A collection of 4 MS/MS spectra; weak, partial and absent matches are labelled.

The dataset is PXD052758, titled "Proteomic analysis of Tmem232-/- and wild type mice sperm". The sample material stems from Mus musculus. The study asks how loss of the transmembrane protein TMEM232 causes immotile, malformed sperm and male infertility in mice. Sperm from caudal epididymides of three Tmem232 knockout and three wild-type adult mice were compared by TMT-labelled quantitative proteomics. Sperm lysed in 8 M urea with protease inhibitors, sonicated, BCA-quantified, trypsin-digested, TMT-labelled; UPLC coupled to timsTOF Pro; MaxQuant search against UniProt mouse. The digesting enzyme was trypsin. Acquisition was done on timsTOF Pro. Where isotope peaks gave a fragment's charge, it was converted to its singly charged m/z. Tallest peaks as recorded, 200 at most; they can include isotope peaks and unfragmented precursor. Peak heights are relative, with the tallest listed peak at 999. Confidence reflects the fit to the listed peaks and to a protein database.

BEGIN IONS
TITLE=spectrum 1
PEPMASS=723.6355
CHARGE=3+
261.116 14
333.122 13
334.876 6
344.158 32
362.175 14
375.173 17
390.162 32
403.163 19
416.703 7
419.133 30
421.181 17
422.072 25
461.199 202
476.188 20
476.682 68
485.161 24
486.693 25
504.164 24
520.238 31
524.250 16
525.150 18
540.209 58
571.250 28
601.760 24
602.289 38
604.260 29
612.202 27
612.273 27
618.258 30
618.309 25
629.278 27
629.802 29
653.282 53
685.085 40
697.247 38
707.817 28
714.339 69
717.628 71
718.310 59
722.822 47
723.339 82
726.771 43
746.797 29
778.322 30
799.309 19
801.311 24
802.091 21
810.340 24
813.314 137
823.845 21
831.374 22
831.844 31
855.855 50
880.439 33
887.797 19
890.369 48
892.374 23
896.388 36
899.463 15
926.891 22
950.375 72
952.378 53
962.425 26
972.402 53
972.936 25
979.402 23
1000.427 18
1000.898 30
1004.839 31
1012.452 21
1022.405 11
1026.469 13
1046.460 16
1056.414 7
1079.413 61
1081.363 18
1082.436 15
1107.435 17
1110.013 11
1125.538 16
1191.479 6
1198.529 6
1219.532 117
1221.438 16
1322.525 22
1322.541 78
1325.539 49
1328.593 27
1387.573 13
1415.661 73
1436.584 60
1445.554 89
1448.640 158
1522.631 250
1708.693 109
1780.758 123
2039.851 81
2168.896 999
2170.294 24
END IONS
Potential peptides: no peptide assigned

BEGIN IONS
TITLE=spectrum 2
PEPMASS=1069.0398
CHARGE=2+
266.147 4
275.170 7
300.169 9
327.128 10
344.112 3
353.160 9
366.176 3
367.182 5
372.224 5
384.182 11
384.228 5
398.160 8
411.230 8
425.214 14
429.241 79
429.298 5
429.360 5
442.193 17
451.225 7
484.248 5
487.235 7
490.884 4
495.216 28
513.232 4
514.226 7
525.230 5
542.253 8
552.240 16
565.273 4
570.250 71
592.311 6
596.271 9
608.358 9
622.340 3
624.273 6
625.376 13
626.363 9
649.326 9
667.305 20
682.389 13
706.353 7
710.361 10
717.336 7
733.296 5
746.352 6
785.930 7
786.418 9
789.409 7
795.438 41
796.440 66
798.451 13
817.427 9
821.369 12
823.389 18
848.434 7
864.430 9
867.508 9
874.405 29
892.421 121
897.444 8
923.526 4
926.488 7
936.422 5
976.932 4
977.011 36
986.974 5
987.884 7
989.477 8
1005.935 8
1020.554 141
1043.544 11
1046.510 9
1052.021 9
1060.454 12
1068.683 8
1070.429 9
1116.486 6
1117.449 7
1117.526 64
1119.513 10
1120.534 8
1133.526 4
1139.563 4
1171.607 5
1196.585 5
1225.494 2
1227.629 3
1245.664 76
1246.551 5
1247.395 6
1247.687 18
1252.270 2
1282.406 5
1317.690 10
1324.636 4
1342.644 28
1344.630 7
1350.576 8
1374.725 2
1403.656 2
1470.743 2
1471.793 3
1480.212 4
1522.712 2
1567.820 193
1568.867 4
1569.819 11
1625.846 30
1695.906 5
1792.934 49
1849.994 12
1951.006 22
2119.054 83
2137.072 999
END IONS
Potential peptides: no reliable match

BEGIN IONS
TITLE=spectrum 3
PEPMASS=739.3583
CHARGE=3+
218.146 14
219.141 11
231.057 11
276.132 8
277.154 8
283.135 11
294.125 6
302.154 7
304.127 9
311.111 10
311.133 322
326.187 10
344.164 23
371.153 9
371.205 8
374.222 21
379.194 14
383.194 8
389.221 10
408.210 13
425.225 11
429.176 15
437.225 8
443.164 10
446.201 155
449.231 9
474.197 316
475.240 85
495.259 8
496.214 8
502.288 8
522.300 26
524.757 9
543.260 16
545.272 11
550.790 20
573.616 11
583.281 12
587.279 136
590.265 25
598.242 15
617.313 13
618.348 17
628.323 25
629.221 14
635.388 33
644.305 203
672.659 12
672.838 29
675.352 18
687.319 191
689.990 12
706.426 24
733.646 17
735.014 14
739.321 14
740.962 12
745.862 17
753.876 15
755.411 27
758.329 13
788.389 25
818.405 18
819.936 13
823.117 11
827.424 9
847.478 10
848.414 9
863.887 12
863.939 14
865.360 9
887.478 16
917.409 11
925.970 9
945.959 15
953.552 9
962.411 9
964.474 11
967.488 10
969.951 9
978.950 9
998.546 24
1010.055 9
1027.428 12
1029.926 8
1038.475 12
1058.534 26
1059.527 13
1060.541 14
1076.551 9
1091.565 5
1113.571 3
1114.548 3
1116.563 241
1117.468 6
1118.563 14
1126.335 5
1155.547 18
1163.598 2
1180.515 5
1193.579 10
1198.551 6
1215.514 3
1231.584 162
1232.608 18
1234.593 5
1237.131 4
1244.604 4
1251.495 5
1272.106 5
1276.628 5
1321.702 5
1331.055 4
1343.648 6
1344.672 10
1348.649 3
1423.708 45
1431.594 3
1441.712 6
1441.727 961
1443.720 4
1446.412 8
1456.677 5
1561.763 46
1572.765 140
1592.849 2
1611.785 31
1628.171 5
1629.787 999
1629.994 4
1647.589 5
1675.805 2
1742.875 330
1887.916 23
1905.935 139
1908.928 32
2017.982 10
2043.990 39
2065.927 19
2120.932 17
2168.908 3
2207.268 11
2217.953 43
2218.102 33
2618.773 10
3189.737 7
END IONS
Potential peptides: unassigned

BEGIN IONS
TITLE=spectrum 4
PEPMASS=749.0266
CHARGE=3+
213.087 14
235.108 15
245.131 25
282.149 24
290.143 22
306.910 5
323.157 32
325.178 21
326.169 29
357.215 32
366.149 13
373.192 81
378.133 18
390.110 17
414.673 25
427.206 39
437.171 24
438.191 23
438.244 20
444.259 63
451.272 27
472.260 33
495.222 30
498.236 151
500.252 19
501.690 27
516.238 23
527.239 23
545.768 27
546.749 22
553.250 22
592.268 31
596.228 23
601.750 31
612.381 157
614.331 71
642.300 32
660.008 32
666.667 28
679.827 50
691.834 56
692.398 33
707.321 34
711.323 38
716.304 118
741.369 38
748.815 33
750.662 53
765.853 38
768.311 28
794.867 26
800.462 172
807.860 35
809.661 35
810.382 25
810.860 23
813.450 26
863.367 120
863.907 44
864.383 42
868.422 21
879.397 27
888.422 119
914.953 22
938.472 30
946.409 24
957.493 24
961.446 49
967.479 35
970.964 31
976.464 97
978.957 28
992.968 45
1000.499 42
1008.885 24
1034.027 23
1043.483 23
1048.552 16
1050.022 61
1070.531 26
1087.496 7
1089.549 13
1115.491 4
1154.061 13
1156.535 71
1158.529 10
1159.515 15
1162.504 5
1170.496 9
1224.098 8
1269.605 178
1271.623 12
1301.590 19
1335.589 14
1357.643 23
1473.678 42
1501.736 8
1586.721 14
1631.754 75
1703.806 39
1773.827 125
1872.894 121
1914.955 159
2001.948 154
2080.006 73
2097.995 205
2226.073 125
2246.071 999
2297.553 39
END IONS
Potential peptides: not identified